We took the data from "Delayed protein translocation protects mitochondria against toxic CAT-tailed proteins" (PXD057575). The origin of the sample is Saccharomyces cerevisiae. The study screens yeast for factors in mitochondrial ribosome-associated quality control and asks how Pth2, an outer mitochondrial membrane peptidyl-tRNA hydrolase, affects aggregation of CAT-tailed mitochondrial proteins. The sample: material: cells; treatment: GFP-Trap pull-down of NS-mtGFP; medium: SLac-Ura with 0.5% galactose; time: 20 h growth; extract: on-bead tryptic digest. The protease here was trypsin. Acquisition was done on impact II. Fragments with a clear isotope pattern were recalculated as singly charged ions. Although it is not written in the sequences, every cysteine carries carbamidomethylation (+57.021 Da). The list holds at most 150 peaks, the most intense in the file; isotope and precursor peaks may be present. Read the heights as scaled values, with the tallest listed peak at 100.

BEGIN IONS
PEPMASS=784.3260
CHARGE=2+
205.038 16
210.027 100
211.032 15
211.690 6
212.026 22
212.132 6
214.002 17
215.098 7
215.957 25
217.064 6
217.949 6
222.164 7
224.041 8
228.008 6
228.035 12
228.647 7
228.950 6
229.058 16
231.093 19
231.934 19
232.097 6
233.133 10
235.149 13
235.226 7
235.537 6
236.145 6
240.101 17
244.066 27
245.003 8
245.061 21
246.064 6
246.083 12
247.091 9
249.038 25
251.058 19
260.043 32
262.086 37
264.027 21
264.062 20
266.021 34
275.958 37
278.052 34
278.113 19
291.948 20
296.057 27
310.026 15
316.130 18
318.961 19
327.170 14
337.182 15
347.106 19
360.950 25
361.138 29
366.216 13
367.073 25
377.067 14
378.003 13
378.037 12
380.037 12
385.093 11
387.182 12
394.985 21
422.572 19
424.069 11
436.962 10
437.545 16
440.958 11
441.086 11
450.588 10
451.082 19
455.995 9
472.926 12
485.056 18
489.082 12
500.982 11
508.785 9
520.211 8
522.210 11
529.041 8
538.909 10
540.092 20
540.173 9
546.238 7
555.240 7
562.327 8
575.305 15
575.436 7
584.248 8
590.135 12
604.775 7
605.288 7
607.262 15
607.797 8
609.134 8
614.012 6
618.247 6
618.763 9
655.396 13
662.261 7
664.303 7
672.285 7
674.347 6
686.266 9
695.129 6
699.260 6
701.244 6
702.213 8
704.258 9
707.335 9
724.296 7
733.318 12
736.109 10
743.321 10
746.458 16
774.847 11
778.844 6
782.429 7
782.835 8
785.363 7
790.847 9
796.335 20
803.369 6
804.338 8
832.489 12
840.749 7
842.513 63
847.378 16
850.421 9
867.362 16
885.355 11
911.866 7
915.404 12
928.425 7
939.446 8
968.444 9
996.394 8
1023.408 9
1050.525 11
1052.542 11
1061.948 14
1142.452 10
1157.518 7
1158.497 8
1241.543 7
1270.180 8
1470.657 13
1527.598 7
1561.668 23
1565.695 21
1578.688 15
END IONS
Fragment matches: 607.262 is y5; 885.355 is y7 +YD; 1142.452 is y9 +EQ; 555.240 is b4; 996.394 is y8-17
Best hit: YVYEQYDTEDDK [0.90]
Mods: none
Molecular formula: C69H94N14O28
Matched intensity: 3%
Source protein: Putative uncharacterized protein YOR203W (YOR203W, Q08621)
Protein positions: 41-52
Taxon: Saccharomyces cerevisiae
Neutral mass: 1566.637 Da
Residues whose order the peaks leave open: Y1-Y3, Y6-D7, T8-K12